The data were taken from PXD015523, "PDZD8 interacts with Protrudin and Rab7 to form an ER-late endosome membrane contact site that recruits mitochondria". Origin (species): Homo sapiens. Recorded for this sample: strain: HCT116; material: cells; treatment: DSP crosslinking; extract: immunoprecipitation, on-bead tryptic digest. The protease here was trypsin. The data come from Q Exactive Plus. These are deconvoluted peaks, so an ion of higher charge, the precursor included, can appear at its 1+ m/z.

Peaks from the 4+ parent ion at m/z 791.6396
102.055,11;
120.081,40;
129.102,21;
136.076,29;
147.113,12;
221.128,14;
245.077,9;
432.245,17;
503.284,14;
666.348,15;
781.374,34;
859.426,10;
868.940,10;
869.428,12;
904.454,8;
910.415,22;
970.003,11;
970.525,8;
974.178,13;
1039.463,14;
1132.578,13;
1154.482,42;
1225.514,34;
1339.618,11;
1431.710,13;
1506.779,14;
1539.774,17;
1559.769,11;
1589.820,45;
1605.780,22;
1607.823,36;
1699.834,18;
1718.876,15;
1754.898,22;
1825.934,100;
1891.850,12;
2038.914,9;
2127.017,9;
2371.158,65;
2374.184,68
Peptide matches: {"SKVLEVAKDFPEYTFAIADEEDYAGEVK": "90%"}
Formula: C144H215N31O49; Theoretical neutral mass: 3162.5285 Da; Intensity explained: 64%; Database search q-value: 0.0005; Measured neutral mass: 3162.529 Da
Fragment assignments: {"102.06": "E immonium", "120.08": "F immonium", "129.10": "y1-H2O", "136.08": "Y immonium", "147.11": "y1", "245.08": "int(DE)", "432.25": "y4", "503.28": "y5", "666.35": "y6", "781.37": "y7", "868.94": "b15-H2O++", "869.43": "b15-NH3++", "904.45": "b16-H2O++", "910.42": "y8", "970.00": "b17++", "1039.46": "y9", "1154.48": "y10", "1225.51": "y11", "1506.78": "b13", "1589.82": "b14-H2O", "1607.82": "b14", "1754.90": "b15", "1825.93": "b16"}